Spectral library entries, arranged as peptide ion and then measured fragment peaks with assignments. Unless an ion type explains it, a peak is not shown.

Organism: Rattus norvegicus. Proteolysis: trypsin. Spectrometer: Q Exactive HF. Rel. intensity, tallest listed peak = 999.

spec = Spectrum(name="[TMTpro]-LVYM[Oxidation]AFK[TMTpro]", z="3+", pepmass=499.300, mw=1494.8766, data=[
    (120.081,391,"imm. F"),
    (136.076,670,"imm. Y"),
    (191.085,53,"M[Oxidation]A-CO internal"),
    (219.080,29,"M[Oxidation]A internal"),
    (305.214,125,"cleaved tag"),
    (311.106,28,"YM[Oxidation] internal"),
    (390.304,82,"a1"),
    (418.298,404,"b1"),
    (451.320,777,"y1"),
    (489.372,60,"a2"),
    (517.367,952,"b2"),
    (598.388,430,"y2"),
    (652.436,97,"a3"),
    (669.425,325,"y3"),
    (680.430,999,"b3"),
    (752.463,50,"y4-CH4SO"),
    (763.467,55,"b4-CH4SO"),
    (827.465,123,"b4"),
    (834.504,29,"b5-CH4SO"),
    (898.501,53,"b5"),
    (915.525,18,"y5-CH4SO")
])
Confidence: secure

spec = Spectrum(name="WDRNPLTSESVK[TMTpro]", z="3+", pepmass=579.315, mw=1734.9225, data=[
    (159.092,142,"imm. W"),
    (171.076,51,"TS-H2O internal"),
    (189.087,69,"TS internal"),
    (199.071,44,"SE-H2O internal"),
    (217.082,67,"SE internal"),
    (305.214,103,"cleaved tag"),
    (451.320,999,"y1"),
    (458.214,39,"b3"),
    (544.262,32,"a4"),
    (550.388,262,"y2"),
    (555.231,53,"b4-NH3"),
    (572.257,323,"b4"),
    (637.420,350,"y3"),
    (641.315,38,"a5"),
    (652.283,125,"b5-NH3"),
    (669.309,99,"b5"),
    (748.456,37,"y4-H2O"),
    (754.399,293,"a6"),
    (765.367,45,"b6-NH3"),
    (766.469,53,"y4"),
    (782.394,224,"b6"),
    (853.496,88,"y5"),
    (855.447,62,"a7"),
    (865.429,99,"b7-H2O"),
    (883.441,137,"b7"),
    (942.476,33,"a8"),
    (952.461,107,"b8-H2O"),
    (954.543,67,"y6"),
    (970.473,74,"b8"),
    (1071.522,74,"a9"),
    (1099.517,72,"b9"),
    (1158.551,43,"a10"),
    (1168.536,124,"b10-H2O"),
    (1186.548,42,"b10")
])
Confidence: secure

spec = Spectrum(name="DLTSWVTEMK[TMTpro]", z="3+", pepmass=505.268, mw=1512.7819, data=[
    (159.092,379,"imm. W"),
    (171.076,37,"TS-H2O internal"),
    (189.087,23,"TS internal"),
    (201.123,862,"a2"),
    (203.103,100,"TE-CO internal"),
    (213.087,27,"TE-H2O internal"),
    (229.118,171,"b2"),
    (231.097,81,"TE internal"),
    (246.124,62,"SW-CO internal"),
    (256.108,25,"SW-H2O internal"),
    (258.160,72,"WV-CO internal"),
    (274.119,135,"SW internal"),
    (286.155,26,"WV internal"),
    (305.214,71,"cleaved tag"),
    (312.155,80,"b3-H2O"),
    (330.166,63,"b3"),
    (357.156,139,"TSW-H2O internal"),
    (373.187,18,"SWV internal"),
    (375.166,54,"TSW internal"),
    (399.187,103,"b4-H2O"),
    (417.198,20,"b4"),
    (451.320,999,"y1"),
    (474.236,21,"TSWV internal"),
    (575.282,39,"a5"),
    (582.360,663,"y2"),
    (585.267,101,"b5-H2O"),
    (603.277,27,"b5"),
    (684.335,36,"b6-H2O"),
    (693.392,82,"y3-H2O"),
    (711.403,227,"y3"),
    (794.440,36,"y4-H2O"),
    (812.450,290,"y4"),
    (893.508,32,"y5-H2O"),
    (911.519,58,"y5")
])
Confidence: secure

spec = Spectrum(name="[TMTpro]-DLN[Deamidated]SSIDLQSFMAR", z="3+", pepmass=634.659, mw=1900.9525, data=[
    (120.081,132,"imm. F"),
    (158.092,47,"y1-NH3"),
    (173.128,92,"SI-CO internal"),
    (175.119,244,"y1"),
    (198.087,35,"QS-H2O internal"),
    (201.123,220,"SI internal"),
    (207.112,40,"SF-CO internal"),
    (216.098,39,"QS internal"),
    (229.118,149,"LN[Deamidated] internal"),
    (229.129,89,"y2-NH3"),
    (235.108,65,"SF internal"),
    (242.150,48,"LQ internal"),
    (246.156,118,"y2"),
    (305.214,43,"cleaved tag"),
    (316.149,69,"LN[Deamidated]S internal"),
    (360.170,61,"y3-NH3"),
    (377.196,137,"y3"),
    (420.241,334,"b1"),
    (524.265,245,"y4"),
    (533.325,384,"b2"),
    (593.286,33,"y5-H2O"),
    (594.267,28,"y5-NH3"),
    (611.296,891,"y5"),
    (648.352,708,"b3"),
    (707.388,52,"a4"),
    (717.373,391,"b4-H2O"),
    (721.344,144,"y6-H2O"),
    (722.328,220,"y6-NH3"),
    (735.384,419,"b4"),
    (739.355,776,"y6"),
    (794.420,168,"a5"),
    (804.405,959,"b5-H2O"),
    (822.416,800,"b5"),
    (835.413,41,"y7-NH3"),
    (852.439,520,"y7"),
    (907.505,36,"a6"),
    (917.489,44,"b6-H2O"),
    (935.502,64,"b6"),
    (949.456,48,"y8-H2O"),
    (950.443,126,"y8-NH3"),
    (967.466,999,"y8"),
    (1032.515,42,"b7-H2O"),
    (1050.527,636,"b7"),
    (1080.549,109,"y9"),
    (1163.612,37,"b8"),
    (1167.582,32,"y10")
])
Confidence: secure